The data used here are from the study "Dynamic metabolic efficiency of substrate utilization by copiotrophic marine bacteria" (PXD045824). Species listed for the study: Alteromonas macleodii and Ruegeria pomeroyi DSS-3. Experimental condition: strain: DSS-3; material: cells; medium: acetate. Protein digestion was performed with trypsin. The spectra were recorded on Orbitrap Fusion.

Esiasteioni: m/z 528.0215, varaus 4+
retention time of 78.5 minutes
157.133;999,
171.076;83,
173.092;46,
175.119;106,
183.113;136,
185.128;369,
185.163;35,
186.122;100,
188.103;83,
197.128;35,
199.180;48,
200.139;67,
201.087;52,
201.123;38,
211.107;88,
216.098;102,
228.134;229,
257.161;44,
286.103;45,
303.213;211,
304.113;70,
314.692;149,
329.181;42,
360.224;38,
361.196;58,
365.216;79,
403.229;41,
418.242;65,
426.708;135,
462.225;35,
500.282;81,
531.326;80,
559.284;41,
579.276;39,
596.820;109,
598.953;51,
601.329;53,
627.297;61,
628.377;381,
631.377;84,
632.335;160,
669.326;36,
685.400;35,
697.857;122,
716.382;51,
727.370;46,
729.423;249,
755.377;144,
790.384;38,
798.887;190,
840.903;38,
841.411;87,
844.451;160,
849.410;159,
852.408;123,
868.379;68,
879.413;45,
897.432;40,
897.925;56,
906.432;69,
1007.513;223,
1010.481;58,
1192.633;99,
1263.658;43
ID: AILNTSDMAGKYDTPLDRK - 99%
Modified residues: none; Elemental formula: C90H149N25O31S; Monoisotopic mass: 2108.0572 Da; Error: -0.1 ppm; Explained intensity: 72%; Species: Ruegeria pomeroyi; Observed mass: 2108.057 Da; Order taken from the database: A1-I2, G10-K11, R18-K19
Fragment matches:
157.133;999 [a2],
171.076;83 [?],
173.092;46 [?],
175.119;106 [?],
183.113;136 [?],
185.128;369 [b2],
185.163;35 [?],
186.122;100 [int. GK],
188.103;83 [int. NT-CO],
197.128;35 [?],
199.180;48 [?],
200.139;67 [int. LN-CO],
201.087;52 [?],
201.123;38 [?],
211.107;88 [?],
216.098;102 [int. NT],
228.134;229 [int. LN],
257.161;44 [y4-H2O²⁺],
286.103;45 [int. TSD-H2O],
303.213;211 [y2],
304.113;70 [int. TSD],
314.692;149 [y5²⁺],
329.181;42 [int. LNT],
360.224;38 [?],
361.196;58 [?],
365.216;79 [y6²⁺],
403.229;41 [?],
418.242;65 [y3],
426.708;135 [?],
462.225;35 [?],
500.282;81 [?],
531.326;80 [y4],
559.284;41 [?],
579.276;39 [?],
596.820;109 [y10²⁺],
598.953;51 [?],
601.329;53 [?],
627.297;61 [?],
628.377;381 [y5],
631.377;84 [?],
632.335;160 [y11²⁺],
669.326;36 [?],
685.400;35 [?],
697.857;122 [y12²⁺],
716.382;51 [?],
727.370;46 [?],
729.423;249 [y6],
755.377;144 [y13²⁺],
790.384;38 [?],
798.887;190 [y14²⁺],
840.903;38 [y15-NH3²⁺],
841.411;87 [?],
844.451;160 [y7],
849.410;159 [y15²⁺],
852.408;123 [?],
868.379;68 [?],
879.413;45 [?],
897.432;40 [y16-H2O²⁺],
897.925;56 [y16-NH3²⁺],
906.432;69 [y16²⁺],
1007.513;223 [y8],
1010.481;58 [?],
1192.633;99 [y10],
1263.658;43 [y11]
Probably mixed in: TATREPANLFSAPQHEWR (4+), giving 173.09 = b2, 175.12 = y1, 361.20 = y2, 559.28 = b5, 627.30 = y4, 727.37 = b7, 841.41 = b8, 852.41 = y6, 1010.48 = y8